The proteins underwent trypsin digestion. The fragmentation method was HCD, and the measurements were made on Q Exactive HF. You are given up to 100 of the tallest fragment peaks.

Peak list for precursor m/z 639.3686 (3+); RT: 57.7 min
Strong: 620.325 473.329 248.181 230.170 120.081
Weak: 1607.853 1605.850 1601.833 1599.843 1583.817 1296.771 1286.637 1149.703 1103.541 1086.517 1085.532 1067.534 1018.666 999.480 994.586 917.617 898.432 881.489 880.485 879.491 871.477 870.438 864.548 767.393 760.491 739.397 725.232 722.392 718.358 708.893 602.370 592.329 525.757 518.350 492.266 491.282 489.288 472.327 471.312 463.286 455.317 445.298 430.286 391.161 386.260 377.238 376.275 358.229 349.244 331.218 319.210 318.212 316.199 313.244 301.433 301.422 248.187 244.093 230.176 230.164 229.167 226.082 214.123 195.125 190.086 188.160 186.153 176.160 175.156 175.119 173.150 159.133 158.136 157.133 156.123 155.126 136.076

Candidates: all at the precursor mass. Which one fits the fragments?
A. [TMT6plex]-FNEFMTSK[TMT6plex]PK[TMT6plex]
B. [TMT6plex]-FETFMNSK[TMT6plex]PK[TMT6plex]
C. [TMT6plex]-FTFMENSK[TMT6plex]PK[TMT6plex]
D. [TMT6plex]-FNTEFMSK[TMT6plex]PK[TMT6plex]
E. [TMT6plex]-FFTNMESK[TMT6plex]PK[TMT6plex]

Option A: [TMT6plex]-FNEFMTSK[TMT6plex]PK[TMT6plex]. b and y ions that find a matching peak: 14 for A, 7 for B, 7 for C, 9 for D and 9 for E.

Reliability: firm
Interpreted peaks: 230.170 tag ion; 473.329 y_2+; 620.325 b_3+; 120.081 immonium F; 377.238 b_1+; 767.393 b_4+; 376.275 y_1+; 592.329 a_3+; 491.282 b_2+; 244.093 internal NE; 898.432 b_5+; 349.244 a_1+; 391.161 internal NEF; 739.397 a_4+; 1018.666 y_5+; 999.480 b_6+; 917.617 y_4+; 1086.517 b_7+; 455.317 y_2-H2O+; 870.438 a_5+; 445.298 internal SK[TMT6plex]; 463.286 a_2+; 1149.703 y_6+; 226.082 internal NE-H2O; 1296.771 y_7+; 722.392 b_8++